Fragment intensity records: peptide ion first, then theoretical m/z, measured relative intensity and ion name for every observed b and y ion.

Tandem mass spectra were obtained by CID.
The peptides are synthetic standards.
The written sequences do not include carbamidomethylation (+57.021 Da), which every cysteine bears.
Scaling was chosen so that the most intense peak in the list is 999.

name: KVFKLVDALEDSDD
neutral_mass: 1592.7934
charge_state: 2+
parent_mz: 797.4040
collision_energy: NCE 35
peakList:
- [249.072, 30, "y2"]
- [336.104, 30, "y3"]
- [375.239, 30, "b3"]
- [451.131, 70, "y4"]
- [503.334, 100, "b4"]
- [507.821, 20, "b9 2+"]
- [572.342, 50, "b10 2+"]
- [580.173, 160, "y5"]
- [616.418, 130, "b5"]
- [629.856, 370, "b11 2+"]
- [673.372, 120, "b12 2+"]
- [683.822, 30, "y12 2+"]
- [693.257, 150, "y6"]
- [715.487, 420, "b6"]
- [730.885, 999, "b13 2+"]
- [733.357, 20, "y13 2+"]
- [764.294, 220, "y7"]
- [830.513, 370, "b7"]
- [879.321, 140, "y8"]
- [901.551, 210, "b8"]
- [978.390, 100, "y9"]
- [1014.635, 509, "b9"]
- [1091.474, 60, "y10"]
- [1143.677, 310, "b10"]
- [1219.569, 70, "y11"]
- [1258.704, 150, "b11"]
- [1345.736, 10, "b12"]
- [1366.637, 110, "y12"]
- [1465.706, 70, "y13"]

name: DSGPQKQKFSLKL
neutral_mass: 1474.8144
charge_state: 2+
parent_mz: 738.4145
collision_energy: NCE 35
peakList:
- [260.088, 70, "b3"]
- [373.281, 30, "y3"]
- [460.313, 60, "y4"]
- [485.199, 50, "b5"]
- [508.762, 20, "b9 2+"]
- [552.278, 20, "b10 2+"]
- [607.381, 110, "y5"]
- [608.820, 210, "b11 2+"]
- [613.294, 30, "b6"]
- [637.385, 210, "y11 2+"]
- [672.867, 729, "b12 2+"]
- [680.901, 999, "y12 2+"]
- [741.353, 20, "b7"]
- [863.535, 70, "y7"]
- [869.448, 70, "b8"]
- [991.630, 60, "y8"]
- [1016.516, 60, "b9"]
- [1103.548, 70, "b10"]
- [1119.688, 10, "y9"]
- [1216.741, 220, "y10"]

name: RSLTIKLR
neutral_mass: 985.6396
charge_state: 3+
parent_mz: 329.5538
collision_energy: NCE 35
peakList:
- [122.574, 20, "b2 2+"]
- [175.119, 110, "y1"]
- [208.653, 120, "y3 2+"]
- [229.640, 50, "b4 2+"]
- [244.140, 90, "b2"]
- [265.195, 170, "y4 2+"]
- [286.182, 150, "b5 2+"]
- [288.203, 749, "y2"]
- [315.719, 490, "y5 2+"]
- [357.224, 230, "b3"]
- [372.261, 20, "y6 2+"]
- [406.771, 70, "b7 2+"]
- [416.298, 999, "y3"]
- [458.272, 539, "b4"]
- [529.382, 230, "y4"]
- [571.356, 240, "b5"]
- [630.430, 20, "y5"]

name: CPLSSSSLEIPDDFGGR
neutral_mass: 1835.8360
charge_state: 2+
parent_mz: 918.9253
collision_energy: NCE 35
peakList:
- [289.162, 10, "y3"]
- [371.175, 60, "b3"]
- [436.230, 70, "y4"]
- [458.207, 30, "b4"]
- [545.239, 20, "b5"]
- [551.257, 70, "y5"]
- [559.777, 10, "y10 2+"]
- [603.293, 30, "y11 2+"]
- [632.271, 10, "b6"]
- [666.284, 20, "y6"]
- [719.303, 30, "b7"]
- [733.842, 20, "y14 2+"]
- [763.337, 999, "y7"]
- [790.384, 40, "y15 2+"]
- [832.387, 50, "b8"]
- [838.910, 20, "y16 2+"]
- [876.421, 240, "y8"]
- [961.430, 120, "b9"]
- [1005.464, 200, "y9"]
- [1074.514, 300, "b10"]
- [1118.548, 90, "y10"]
- [1205.580, 90, "y11"]
- [1286.593, 20, "b12"]
- [1292.612, 70, "y12"]
- [1379.644, 80, "y13"]
- [1401.620, 20, "b13"]
- [1466.676, 70, "y14"]
- [1579.760, 20, "y15"]
- [1662.732, 10, "b16"]

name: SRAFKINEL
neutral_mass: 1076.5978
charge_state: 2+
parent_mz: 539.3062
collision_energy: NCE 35
peakList:
- [244.140, 525, "b2"]
- [261.145, 51, "y2"]
- [295.674, 85, "b5 2+"]
- [315.178, 85, "b3"]
- [352.216, 85, "b6 2+"]
- [375.187, 169, "y3"]
- [409.238, 254, "b7 2+"]
- [417.740, 85, "y7 2+"]
- [462.246, 948, "b4"]
- [473.759, 626, "b8 2+"]
- [488.271, 102, "y4"]
- [495.790, 51, "y8 2+"]
- [590.341, 863, "b5"]
- [616.366, 152, "y5"]
- [703.425, 999, "b6"]
- [763.435, 51, "y6"]
- [817.468, 372, "b7"]
- [834.472, 152, "y7"]
- [946.510, 34, "b8"]

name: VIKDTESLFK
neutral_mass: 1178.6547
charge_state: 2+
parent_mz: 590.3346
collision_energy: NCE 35
peakList:
- [213.160, 43, "b2"]
- [294.181, 64, "y2"]
- [341.255, 21, "b3"]
- [362.697, 21, "y6 2+"]
- [387.206, 97, "b7 2+"]
- [407.265, 21, "y3"]
- [443.748, 64, "b8 2+"]
- [456.282, 86, "b4"]
- [484.258, 999, "y8 2+"]
- [494.297, 107, "y4"]
- [517.282, 183, "b9 2+"]
- [540.800, 204, "y9 2+"]
- [557.329, 64, "b5"]
- [623.340, 43, "y5"]
- [686.372, 64, "b6"]
- [724.388, 140, "y6"]
- [773.404, 54, "b7"]
- [839.415, 440, "y7"]
- [886.488, 140, "b8"]
- [967.509, 440, "y8"]
- [1033.556, 118, "b9"]
- [1080.594, 11, "y9"]

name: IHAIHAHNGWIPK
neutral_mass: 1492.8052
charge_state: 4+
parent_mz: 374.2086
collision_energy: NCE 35
peakList:
- [147.113, 60, "y1"]
- [179.128, 10, "y3 2+"]
- [244.166, 460, "y2"]
- [251.150, 110, "b2"]
- [260.814, 20, "b7 3+"]
- [272.168, 60, "y4 2+"]
- [286.669, 40, "b5 2+"]
- [298.828, 170, "b8 3+"]
- [300.679, 10, "y5 2+"]
- [317.835, 260, "b9 3+"]
- [322.187, 40, "b3"]
- [353.854, 40, "y9 3+"]
- [357.250, 230, "y3"]
- [379.862, 80, "b10 3+"]
- [390.717, 150, "b7 2+"]
- [391.549, 30, "y10 3+"]
- [415.228, 200, "y11 3+"]
- [417.556, 20, "b11 3+"]
- [426.230, 30, "y7 2+"]
- [435.271, 20, "b4"]
- [447.738, 50, "b8 2+"]
- [449.907, 30, "b12 3+"]
- [461.748, 999, "y8 2+"]
- [476.249, 180, "b9 2+"]
- [530.278, 50, "y9 2+"]
- [543.329, 80, "y4"]
- [569.289, 400, "b10 2+"]
- [572.330, 10, "b5"]
- [600.350, 30, "y5"]
- [625.831, 180, "b11 2+"]
- [643.367, 20, "b6"]
- [714.393, 10, "y6"]

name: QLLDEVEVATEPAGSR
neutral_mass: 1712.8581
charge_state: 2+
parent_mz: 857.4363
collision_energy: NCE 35
peakList:
- [319.172, 30, "y3"]
- [355.234, 30, "b3"]
- [470.261, 50, "b4"]
- [487.262, 999, "y5"]
- [599.304, 50, "b5"]
- [616.305, 400, "y6"]
- [680.323, 50, "y13 2+"]
- [698.372, 110, "b6"]
- [717.353, 589, "y7"]
- [736.865, 20, "y14 2+"]
- [788.390, 919, "y8"]
- [827.415, 150, "b7"]
- [887.458, 360, "y9"]
- [926.483, 270, "b8"]
- [997.520, 220, "b9"]
- [1016.501, 539, "y10"]
- [1098.568, 150, "b10"]
- [1115.569, 180, "y11"]
- [1227.610, 230, "b11"]
- [1244.612, 70, "y12"]
- [1359.639, 120, "y13"]
- [1472.723, 70, "y14"]

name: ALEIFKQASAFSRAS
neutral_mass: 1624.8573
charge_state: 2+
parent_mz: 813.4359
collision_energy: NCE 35
peakList:
- [314.171, 140, "b3"]
- [333.188, 30, "y3"]
- [415.742, 10, "b7 2+"]
- [420.220, 80, "y4"]
- [427.255, 90, "b4"]
- [462.730, 30, "y9 2+"]
- [526.778, 80, "y10 2+"]
- [530.295, 10, "b10 2+"]
- [567.289, 160, "y5"]
- [574.324, 100, "b5"]
- [600.312, 100, "y11 2+"]
- [638.326, 180, "y6"]
- [647.346, 10, "b12 2+"]
- [656.854, 210, "y12 2+"]
- [702.419, 30, "b6"]
- [721.375, 200, "y13 2+"]
- [725.358, 659, "y7"]
- [760.915, 250, "b14 2+"]
- [777.917, 30, "y14 2+"]
- [796.395, 569, "y8"]
- [830.477, 130, "b7"]
- [901.514, 110, "b8"]
- [924.453, 999, "y9"]
- [988.546, 50, "b9"]
- [1052.548, 519, "y10"]
- [1059.583, 50, "b10"]
- [1199.617, 430, "y11"]
- [1206.652, 40, "b11"]
- [1293.684, 20, "b12"]
- [1312.701, 70, "y12"]
- [1441.743, 30, "y13"]